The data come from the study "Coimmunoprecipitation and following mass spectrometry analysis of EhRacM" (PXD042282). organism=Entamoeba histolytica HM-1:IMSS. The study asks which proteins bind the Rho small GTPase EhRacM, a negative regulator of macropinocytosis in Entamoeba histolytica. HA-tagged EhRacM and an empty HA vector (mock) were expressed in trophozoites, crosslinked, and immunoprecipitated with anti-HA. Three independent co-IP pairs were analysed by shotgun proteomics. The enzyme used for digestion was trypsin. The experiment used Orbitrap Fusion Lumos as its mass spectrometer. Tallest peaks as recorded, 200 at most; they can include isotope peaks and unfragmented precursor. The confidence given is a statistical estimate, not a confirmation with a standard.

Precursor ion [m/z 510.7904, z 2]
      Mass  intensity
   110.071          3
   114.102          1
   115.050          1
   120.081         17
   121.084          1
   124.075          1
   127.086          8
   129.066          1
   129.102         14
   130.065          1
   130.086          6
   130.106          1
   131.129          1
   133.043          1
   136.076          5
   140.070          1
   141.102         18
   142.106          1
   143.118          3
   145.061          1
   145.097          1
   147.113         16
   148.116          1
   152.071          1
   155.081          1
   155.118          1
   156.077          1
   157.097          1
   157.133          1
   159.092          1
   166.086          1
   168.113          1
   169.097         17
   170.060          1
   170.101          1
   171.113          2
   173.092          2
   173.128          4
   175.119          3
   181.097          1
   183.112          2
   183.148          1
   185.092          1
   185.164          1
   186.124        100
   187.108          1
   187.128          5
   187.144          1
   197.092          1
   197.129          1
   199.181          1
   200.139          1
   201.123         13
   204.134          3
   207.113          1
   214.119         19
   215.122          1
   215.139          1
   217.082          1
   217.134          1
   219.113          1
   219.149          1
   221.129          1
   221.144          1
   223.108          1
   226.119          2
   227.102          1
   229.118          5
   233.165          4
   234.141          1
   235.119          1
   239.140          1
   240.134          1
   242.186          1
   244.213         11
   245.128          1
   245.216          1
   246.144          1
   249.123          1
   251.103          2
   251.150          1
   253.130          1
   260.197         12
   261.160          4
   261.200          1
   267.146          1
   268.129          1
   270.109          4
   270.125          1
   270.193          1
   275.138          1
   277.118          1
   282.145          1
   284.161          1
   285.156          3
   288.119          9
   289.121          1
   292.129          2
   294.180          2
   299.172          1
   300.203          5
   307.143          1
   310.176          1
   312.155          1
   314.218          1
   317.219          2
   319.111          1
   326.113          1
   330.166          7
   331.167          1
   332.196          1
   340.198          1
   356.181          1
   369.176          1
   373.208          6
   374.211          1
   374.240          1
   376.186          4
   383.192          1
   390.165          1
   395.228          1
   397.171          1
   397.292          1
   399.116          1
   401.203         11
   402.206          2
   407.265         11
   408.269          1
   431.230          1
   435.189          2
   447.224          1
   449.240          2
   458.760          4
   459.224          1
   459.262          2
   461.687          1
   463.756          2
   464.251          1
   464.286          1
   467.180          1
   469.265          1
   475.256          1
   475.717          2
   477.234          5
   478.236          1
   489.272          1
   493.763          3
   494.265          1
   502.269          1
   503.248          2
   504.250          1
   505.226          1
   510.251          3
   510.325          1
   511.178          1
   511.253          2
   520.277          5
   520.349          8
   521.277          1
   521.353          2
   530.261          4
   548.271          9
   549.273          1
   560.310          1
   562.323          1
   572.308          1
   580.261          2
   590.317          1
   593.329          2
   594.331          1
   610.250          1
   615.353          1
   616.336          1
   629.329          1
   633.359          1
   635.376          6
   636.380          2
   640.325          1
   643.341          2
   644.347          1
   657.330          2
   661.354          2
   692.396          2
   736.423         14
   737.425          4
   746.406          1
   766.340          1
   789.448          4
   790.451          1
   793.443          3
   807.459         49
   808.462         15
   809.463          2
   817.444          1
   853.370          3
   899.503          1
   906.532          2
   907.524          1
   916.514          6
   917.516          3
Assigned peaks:
mz,ion
147.113,y1 +K
260.197,y2 +L
407.265,y3 +F
520.349,y4 +L
635.376,y5 +D
736.423,y6 +T
807.459,y7 +A
906.532,y8 +V
214.119,b2 +NV
285.156,b3 +A
129.102,y1-H2O
130.086,y1-NH3
242.186,y2-H2O
789.448,y7-H2O
395.228,y7-H2O++
197.092,b2-NH3
267.146,b3-H2O
268.129,b3-NH3
369.176,b4-NH3
186.124,a2
143.118,internal-VA-CO
145.097,internal-AT-CO
155.081,internal-AT-H2O
171.113,internal-VA
173.092,internal-AT
201.123,internal-DL-CO
217.082,internal-TD
229.118,internal-DL
233.165,internal-LF-CO
261.160,internal-LF
270.109,internal-ATD-H2O
288.119,internal-ATD
312.155,internal-TDL-H2O
330.166,internal-TDL
374.240,internal-LFL
376.186,internal-DLF
401.203,internal-ATDL
477.234,internal-TDLF
489.272,internal-DLFL
120.081,immonium F
121.084,immonium F 13C
130.106,y1-H2O 13C
148.116,y1 13C
187.128,a2 13C
215.122,b2 13C
261.200,y2 13C
289.121,internal-ATD 13C
331.167,internal-TDL 13C
402.206,internal-ATDL 13C
408.269,y3 13C
478.236,internal-TDLF 13C
521.353,y4 13C
636.380,y5 13C
737.425,y6 13C
790.451,y7-H2O 13C
808.462,y7 13C
809.463,y7 13C2
Sequence: NVATDLFLK (near certain, 99%)
Elemental formula: C47H77N11O14
Calculated mass: 1019.5651 Da
Error: +1.1 ppm
Explained intensity: 62%
Backbone bonds with an ion: 8 of 8
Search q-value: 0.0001
Protein: I/LWEQ domain protein (EHI_003930, C4M9B6)
Residues: 95-103
Species: Entamoeba histolytica